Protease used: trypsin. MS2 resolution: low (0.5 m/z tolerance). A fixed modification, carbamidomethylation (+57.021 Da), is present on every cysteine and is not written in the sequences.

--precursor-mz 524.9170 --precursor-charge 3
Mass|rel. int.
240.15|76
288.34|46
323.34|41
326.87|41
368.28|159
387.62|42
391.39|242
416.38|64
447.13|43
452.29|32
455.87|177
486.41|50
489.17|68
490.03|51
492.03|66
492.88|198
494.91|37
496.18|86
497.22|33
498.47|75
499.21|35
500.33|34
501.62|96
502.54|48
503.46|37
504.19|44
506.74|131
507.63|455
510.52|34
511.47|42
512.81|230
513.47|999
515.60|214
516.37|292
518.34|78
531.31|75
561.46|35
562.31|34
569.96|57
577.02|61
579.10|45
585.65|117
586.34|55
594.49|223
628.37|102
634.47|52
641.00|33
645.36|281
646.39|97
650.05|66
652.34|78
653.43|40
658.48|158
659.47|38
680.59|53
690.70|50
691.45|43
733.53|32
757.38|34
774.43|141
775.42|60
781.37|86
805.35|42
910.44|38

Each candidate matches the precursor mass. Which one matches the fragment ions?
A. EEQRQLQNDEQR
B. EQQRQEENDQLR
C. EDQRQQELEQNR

EQQRQEENDQLR, choice B.

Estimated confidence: 99%
Annotated peaks:
y2 288.34
y3 416.38
y4 531.31
y5 645.36
y6 774.43
y7^2 452.29
y8^2 516.37
y9^2 594.49
y10^2 658.48
y5-NH3 628.37
b2-H2O 240.15
b3-H2O 368.28
b5-H2O 652.34
b6-H2O 781.37
b6-H2O^2 391.39
b7-H2O^2 455.87
b8-H2O^2 512.81
y8-H2O^2 or y8-NH3^2 507.63
y5 isotope 646.39
b5-H2O isotope 653.43
y6 isotope 775.42